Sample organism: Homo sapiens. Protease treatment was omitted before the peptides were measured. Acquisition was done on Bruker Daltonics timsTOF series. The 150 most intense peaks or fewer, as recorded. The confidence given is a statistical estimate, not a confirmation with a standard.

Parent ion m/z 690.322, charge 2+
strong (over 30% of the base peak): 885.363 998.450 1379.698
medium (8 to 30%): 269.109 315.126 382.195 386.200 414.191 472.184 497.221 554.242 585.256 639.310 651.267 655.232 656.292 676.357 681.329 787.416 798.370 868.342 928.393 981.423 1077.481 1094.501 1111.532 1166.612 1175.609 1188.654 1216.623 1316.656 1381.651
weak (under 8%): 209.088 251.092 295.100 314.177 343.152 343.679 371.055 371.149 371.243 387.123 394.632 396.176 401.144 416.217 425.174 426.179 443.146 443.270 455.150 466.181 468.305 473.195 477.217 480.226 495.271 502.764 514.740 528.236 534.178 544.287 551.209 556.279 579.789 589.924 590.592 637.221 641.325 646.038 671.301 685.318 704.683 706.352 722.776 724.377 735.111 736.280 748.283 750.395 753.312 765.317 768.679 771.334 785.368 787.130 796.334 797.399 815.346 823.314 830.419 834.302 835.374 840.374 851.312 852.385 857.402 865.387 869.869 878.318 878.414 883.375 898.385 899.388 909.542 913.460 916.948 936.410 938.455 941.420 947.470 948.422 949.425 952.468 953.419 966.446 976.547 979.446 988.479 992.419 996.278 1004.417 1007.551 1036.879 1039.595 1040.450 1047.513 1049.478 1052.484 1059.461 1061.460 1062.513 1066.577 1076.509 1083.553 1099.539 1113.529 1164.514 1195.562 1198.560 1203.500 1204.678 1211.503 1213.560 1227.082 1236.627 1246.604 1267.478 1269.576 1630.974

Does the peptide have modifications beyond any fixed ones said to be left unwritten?
None to report.

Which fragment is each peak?
y(2) (269.109) | b(3) (315.126) | y(3) (382.195) | a(4) (386.200) | b(4)-18 (396.176) | b(4) (414.191) | y(4) (495.271) | b(5) (528.236) | b(6) (656.292) | p-18^2 (681.329) | y(6)-18 (706.352) | b(7)-18 (753.312) | b(7) (771.334) | y(7)-17 (835.374) | y(7) (852.385) | b(8)-17 (868.342) | b(8) (885.363) | y(8)-18 (948.422) | y(8)-18 13C (949.425) | y(8) (966.446) | b(9)-17 (981.423) | b(9) (998.450) | y(9)-18 (1047.513) | b(10)-17 (1094.501) | b(10) (1111.532) | b(11) (1198.560)

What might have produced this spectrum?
{"AENVNQDNLLSY": 0.99}

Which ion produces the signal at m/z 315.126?
The ion b(3) accounts for m/z 315.126: the first 3 residues (AEN), charge 1+.